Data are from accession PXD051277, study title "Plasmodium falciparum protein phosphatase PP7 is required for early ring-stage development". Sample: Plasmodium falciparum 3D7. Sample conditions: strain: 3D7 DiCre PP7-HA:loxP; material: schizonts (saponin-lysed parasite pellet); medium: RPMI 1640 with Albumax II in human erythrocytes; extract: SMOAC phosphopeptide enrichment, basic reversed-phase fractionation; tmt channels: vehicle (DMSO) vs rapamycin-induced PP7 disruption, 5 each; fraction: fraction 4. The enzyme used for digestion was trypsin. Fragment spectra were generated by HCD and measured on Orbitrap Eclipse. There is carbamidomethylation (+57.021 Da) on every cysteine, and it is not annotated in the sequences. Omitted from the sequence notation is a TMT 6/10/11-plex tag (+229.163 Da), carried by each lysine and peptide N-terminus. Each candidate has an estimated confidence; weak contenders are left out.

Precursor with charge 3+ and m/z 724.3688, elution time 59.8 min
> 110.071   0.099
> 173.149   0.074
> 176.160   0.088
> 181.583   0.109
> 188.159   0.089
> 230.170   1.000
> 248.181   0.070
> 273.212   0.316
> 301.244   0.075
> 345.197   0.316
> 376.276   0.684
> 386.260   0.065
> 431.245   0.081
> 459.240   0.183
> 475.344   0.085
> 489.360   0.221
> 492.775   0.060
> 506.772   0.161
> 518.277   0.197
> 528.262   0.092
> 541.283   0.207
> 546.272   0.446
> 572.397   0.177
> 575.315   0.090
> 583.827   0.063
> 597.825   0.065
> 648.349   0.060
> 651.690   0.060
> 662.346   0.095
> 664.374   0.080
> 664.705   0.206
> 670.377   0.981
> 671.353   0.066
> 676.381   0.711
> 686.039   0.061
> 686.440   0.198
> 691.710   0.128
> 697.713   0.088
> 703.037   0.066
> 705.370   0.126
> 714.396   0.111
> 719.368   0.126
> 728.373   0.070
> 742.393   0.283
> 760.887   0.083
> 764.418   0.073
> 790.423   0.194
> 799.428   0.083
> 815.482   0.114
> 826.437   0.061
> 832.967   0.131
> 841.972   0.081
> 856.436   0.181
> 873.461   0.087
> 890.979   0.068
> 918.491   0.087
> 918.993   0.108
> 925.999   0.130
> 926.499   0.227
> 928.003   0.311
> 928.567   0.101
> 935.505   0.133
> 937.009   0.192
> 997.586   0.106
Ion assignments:
* 230.17 = tag ion
* 376.28 = y1
* 546.27 = b3
* 345.20 = b1
* 742.39 = b5
* 489.36 = y2
* 541.28 = b8-98^2+
* 686.44 = y4-64
* 518.28 = a3
* 459.24 = b2
* 856.44 = b6
* 572.40 = y3-64
* 506.77 = b7^2+
* 691.71 = precursor-98^3+
* 719.37 = b11-98^2+
* 815.48 = y5-64
* 714.40 = a5
* 928.57 = y6-64
* 662.35 = b10-98^2+
* 528.26 = b3-18
* 431.25 = a2
* 703.04 = precursor-64^3+
* 597.83 = b9-98^2+
Ranked matches: {"DNSPVNRS[Phospho]LENM[Oxidation]IK": 0.99}
Chemical formula: C82[13C]8H154N23[15N]2O32PS
Calculated mass: 2170.0859 Da
Error: -0.6 ppm
Backbone bonds with an ion: 8 of 13
Source protein: Merozoite organizing protein (PF3D7_0917000, Q8I2Y3)
Species: Plasmodium falciparum
Neutral mass: 2170.085 Da
Stretches of unproven order: P4-V5, S8-M12